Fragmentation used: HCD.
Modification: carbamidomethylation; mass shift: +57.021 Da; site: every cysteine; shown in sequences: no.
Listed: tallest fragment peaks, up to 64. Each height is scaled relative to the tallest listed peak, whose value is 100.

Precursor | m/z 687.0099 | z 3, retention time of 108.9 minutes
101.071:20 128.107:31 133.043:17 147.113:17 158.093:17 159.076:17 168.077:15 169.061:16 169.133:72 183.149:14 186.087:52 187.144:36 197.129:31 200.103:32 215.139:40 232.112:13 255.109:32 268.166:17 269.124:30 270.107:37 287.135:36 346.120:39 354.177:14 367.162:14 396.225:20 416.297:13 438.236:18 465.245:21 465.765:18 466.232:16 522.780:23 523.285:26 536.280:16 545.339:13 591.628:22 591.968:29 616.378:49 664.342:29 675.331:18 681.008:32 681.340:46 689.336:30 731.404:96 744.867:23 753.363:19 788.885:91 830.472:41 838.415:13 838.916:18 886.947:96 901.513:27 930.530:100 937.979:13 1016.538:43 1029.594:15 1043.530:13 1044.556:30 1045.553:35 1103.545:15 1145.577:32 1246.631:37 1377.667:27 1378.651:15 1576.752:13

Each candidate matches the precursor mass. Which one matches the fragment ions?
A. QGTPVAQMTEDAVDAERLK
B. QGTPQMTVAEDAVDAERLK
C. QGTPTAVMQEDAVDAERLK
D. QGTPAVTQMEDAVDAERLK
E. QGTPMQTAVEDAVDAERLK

Candidate A.

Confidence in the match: high, 99%
Fragment annotation:
101.071 a1
147.113 y1
158.093 a2
159.076 internal-GT
168.077 b2-18
169.061 b2-17
169.133 internal-PV-28
186.087 b2
197.129 internal-PV
200.103 internal-AQ
268.166 internal-PVA
269.124 b3-18
270.107 b3-17
287.135 b3
367.162 b4-17
396.225 internal-PVAQ
416.297 y3
465.245 b5-18
466.232 b5-17
536.280 b6-18
545.339 y4
591.628 y16^3+
591.968 y16^3+ isotope
616.378 y5
664.342 b7-18
681.008 parent-18^3+
681.340 parent-17^3+
689.336 y12^2+
731.404 y6
753.363 y13^2+
788.885 y14^2+
830.472 y7
838.415 y15^2+
838.916 y15^2+ isotope
886.947 y16^2+
901.513 y8
1016.538 y9
1145.577 y10
1246.631 y11
1377.667 y12
1576.752 y14